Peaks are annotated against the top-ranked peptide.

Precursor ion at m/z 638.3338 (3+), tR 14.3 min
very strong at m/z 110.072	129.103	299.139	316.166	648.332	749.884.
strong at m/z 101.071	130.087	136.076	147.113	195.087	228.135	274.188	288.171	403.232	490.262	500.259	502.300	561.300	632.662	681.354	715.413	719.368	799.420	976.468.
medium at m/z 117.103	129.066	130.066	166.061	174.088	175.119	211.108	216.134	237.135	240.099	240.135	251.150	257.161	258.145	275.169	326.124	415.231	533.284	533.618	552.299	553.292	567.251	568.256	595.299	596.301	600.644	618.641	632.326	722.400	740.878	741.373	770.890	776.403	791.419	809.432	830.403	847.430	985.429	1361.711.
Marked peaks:
y1 147.113
y2 275.169
y4 403.232
y5 490.262
y6 561.300
y7 648.332
y8 719.368
y9 847.430
y10 976.468
y12++ 596.301
y14 1361.711
y14++ 681.354
y15++ 749.884
y15+++ 500.259
y16++ 799.420
y16+++ 533.284
y17+++ 600.644
b2 316.166
b3 415.231
b4 552.299
b6 722.400
b7 809.432
y1-H2O 129.103
y1-NH3 130.087
y2-H2O 257.161
y2-NH3 258.145
y9-NH3 830.403
y15-H2O++ 740.878
y15-NH3++ 741.373
b7-H2O 791.419
a2 288.171
precursor-H2O+++ 632.326
precursor-NH3+++ 632.662
int GA 129.066
int HG 195.087
int SK 216.134
int VH 237.135
Imm-Q 101.071
Imm-H 110.072
y16+++ isotope 533.618
Assignment: LW[Oxidation]VHGLSKEQASASGAQK
Estimated confidence: likely
Observed mass: 1911.980 Da

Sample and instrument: The sample was prepared from Homo sapiens. Experimental condition: material: sperm; extract: acid-extracted protamines, gel bands of protamine 1 and 2. The protease used was trypsin. Instrument used: Orbitrap Fusion Lumos.